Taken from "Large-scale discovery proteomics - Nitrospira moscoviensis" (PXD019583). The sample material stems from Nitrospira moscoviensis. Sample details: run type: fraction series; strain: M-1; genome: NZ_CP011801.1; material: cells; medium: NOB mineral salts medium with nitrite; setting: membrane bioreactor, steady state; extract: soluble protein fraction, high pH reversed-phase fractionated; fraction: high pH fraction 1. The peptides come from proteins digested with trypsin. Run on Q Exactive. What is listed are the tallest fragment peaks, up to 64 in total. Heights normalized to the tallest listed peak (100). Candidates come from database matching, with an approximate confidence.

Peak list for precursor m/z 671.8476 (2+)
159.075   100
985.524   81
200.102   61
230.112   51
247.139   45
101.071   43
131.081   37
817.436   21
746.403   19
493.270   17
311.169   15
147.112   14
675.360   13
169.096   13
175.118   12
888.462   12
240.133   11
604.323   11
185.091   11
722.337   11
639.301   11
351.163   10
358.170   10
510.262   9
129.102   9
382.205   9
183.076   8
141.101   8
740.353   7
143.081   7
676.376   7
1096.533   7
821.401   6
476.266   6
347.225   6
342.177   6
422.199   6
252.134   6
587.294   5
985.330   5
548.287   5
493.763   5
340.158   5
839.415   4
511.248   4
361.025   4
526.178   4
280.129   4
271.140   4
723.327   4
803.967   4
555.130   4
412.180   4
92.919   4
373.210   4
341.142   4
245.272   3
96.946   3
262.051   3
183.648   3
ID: SAAQPAAAAQETVK (secure)
Chemical formula: C56H95N17O21
Theoretical neutral mass: 1341.6888 Da
Explained intensity: 76%
Cleavages seen: 11 of 13
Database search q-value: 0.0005
Protein match: Large ribosomal subunit protein bL19 (rplS, A0A0K2GG95)
Protein positions: 120-133
Species: Nitrospira moscoviensis
Stretches of unproven order: S1-A2, T12-V13
Peak labels:
  101.071 immonium Q
  129.102 y1-H2O
  131.081 a2
  141.101 int(PA-CO)
  143.081 int(AA)
  147.112 y1
  159.075 b2
  169.096 int(PA)
  200.102 int(AQ)
  230.112 b3
  240.133 int(PAA)
  271.140 int(AAQ)
  311.169 int(PAAA)
  340.158 b4-H2O
  341.142 b4-NH3
  342.177 int(AAAQ)
  347.225 y3
  358.170 b4
  382.205 int(PAAAA)
  476.266 y4
  493.270 y10++
  510.262 int(PAAAAQ)
  548.287 y11-H2O++
  587.294 y5-NH3
  604.323 y5
  675.360 y6
  722.337 b9-NH3
  746.403 y7
  817.436 y8
  888.462 y9
  985.524 y10
  1096.533 y11-NH3